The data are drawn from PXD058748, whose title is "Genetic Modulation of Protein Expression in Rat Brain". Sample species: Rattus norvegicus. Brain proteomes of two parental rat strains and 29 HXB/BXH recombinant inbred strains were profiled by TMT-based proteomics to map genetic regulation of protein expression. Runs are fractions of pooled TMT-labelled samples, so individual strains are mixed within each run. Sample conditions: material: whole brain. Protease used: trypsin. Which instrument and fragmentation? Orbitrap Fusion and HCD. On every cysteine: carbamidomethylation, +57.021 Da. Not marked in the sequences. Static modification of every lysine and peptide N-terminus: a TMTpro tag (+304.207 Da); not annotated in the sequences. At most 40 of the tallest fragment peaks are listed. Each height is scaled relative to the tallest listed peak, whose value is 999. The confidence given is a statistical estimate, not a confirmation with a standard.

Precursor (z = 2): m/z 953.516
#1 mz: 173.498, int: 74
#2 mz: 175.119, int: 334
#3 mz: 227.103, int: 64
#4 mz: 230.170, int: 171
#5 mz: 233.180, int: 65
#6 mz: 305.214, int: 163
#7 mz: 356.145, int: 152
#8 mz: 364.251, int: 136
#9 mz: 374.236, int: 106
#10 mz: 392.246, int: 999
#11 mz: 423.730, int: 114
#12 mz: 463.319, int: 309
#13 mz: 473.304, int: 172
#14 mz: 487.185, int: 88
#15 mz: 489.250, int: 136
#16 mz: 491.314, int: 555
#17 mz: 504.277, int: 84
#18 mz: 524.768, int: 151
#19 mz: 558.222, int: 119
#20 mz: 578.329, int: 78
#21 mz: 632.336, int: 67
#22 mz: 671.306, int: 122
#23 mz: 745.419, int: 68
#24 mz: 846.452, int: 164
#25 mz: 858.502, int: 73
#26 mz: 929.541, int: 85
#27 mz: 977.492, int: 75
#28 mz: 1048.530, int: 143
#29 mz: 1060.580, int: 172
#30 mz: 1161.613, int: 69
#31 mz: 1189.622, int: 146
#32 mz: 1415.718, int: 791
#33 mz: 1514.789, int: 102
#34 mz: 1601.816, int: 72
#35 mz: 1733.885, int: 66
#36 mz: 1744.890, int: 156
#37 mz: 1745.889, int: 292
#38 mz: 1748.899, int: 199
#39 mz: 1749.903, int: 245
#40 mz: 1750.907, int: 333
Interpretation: SVPEEMALLQSLER [high]
Molecular formula: C76[13C]7H141N19[15N]2O27S | Matched intensity: 70% | Neutral mass: 1905.017 Da | Order not fixed by the main ion series: P3-E4, S11-E13
Fragment annotation: b1 (392.25); y12 (1415.72); b2 (491.31); y1 (175.12); a2 (463.32); b2-H2O (473.30); y9 (1060.58); b5 (846.45); whole tag (305.21); internal-PEE (356.15); y10 (1189.62); b7 (1048.53); a1 (364.25); internal-PEEMAL (671.31); internal-PEEMA (558.22); y13 (1514.79); internal-PEEM (487.19); y8 (929.54); y4 (504.28); b6 (977.49); y7 (858.50); b8 (1161.61); y6 (745.42); y5 (632.34); internal-PE (227.10)